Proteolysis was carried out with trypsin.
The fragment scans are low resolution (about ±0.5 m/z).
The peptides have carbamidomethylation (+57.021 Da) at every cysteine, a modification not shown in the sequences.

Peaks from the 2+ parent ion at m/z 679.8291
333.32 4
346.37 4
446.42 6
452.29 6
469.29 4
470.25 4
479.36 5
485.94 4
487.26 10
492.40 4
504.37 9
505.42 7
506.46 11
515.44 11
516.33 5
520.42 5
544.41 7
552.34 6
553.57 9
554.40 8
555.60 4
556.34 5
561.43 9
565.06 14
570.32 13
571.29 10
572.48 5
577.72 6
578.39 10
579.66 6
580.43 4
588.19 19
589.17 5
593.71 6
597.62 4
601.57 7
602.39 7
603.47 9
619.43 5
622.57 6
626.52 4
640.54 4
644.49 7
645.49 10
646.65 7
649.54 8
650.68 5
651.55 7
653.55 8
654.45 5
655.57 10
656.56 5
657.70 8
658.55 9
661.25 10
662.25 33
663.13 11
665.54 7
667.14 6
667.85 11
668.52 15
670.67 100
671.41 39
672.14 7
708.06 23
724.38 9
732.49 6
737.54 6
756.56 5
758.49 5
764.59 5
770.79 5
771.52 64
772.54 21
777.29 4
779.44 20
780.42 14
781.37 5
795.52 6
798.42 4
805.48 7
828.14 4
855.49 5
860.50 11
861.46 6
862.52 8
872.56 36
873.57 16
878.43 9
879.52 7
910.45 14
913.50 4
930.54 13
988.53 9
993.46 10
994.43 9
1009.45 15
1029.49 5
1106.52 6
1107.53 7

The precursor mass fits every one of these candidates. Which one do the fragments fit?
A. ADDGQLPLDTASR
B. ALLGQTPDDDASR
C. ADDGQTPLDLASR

C (ADDGQTPLDLASR). b and y ion matches: 5 for A, 3 for B and 10 for C.

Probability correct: 0.99
Peaks accounted for: 670.67 [precursor-H2O²⁺] | 771.52 [y(7)] | 872.56 [y(8)] | 772.54 [y(7) iso1] | 588.19 [b(6)] | 873.57 [y(8) iso1] | 1009.45 [b(10)-NH3] | 570.32 [b(6)-H2O] | 487.26 [b(5)] | 561.43 [y(5)] | 446.42 [y(4)] | 855.49 [y(8)-NH3] | 589.17 [b(6) iso1] | 469.29 [b(5)-H2O] | 913.50 [b(9)] | 333.32 [y(3)] | 798.42 [b(8)]